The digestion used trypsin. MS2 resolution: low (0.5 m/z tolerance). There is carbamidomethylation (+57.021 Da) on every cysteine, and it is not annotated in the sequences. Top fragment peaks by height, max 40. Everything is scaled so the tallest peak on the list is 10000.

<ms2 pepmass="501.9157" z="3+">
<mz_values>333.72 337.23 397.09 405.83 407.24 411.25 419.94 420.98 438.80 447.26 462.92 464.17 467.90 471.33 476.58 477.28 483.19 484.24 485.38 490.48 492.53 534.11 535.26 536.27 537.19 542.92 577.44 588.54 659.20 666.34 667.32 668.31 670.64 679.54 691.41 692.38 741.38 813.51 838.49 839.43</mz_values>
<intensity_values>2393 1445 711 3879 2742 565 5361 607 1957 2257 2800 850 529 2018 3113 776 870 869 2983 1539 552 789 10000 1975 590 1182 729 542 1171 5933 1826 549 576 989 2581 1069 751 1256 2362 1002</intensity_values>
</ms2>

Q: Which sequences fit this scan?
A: KTVFTNFMDLCK (high)

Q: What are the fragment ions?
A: 535.26 [y4], 666.34 [y5], 333.72 [y5++], 813.51 [y6], 407.24 [y6++], 464.17 [y7++], 588.54 [y9++], 577.44 [b5], 691.41 [b6], 838.49 [b7], 419.94 [b7++], 485.38 [b8++], 542.92 [b9++], 337.23 [b6-H2O++], 679.54 [b11++ or y11-H2O++], 536.27 [y4 isotope], 667.32 [y5 isotope], 692.38 [b6 isotope], 839.43 [b7 isotope]

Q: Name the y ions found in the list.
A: y4, y5, y6, y7 and y9.